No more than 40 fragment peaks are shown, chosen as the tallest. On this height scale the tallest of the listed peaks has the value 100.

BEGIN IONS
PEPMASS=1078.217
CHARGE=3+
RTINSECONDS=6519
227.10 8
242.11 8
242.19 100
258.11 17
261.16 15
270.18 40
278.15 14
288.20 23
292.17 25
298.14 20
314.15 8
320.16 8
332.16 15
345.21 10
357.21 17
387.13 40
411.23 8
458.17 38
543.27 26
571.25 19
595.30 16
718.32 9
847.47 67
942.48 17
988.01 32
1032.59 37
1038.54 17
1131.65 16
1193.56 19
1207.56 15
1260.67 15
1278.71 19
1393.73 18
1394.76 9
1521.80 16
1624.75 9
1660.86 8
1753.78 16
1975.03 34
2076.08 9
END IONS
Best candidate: (+57.02)-IVSGEAESVEVTPENLQDFVGKPVFTVER
Confidence: less likely, 35%
Neutral mass: 3231.629 Da
Identified fragments: a2 at 242.19, y7 at 847.47, b2 at 270.18, y9 at 1032.59, y17 at 1975.03, y17(2+) at 988.01, b5 at 543.27, y11 at 1278.71, y12 at 1393.73, y18(2+) at 1038.54, b3 at 357.21, int(GEA) at 258.11, y10 at 1131.65, y13 at 1521.80, y18 at 2076.08, int(PE) at 227.10

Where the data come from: The sample analysed here came from Homo sapiens. Sample details: strain: SW1710; material: cultured cells; genotype: HDAC5 overexpression (lentiviral); health: urothelial carcinoma; medium: DMEM GlutaMAX with 10% fetal calf serum. Digestion protease: trypsin. MS2 spectra: HCD, acquired on Q Exactive.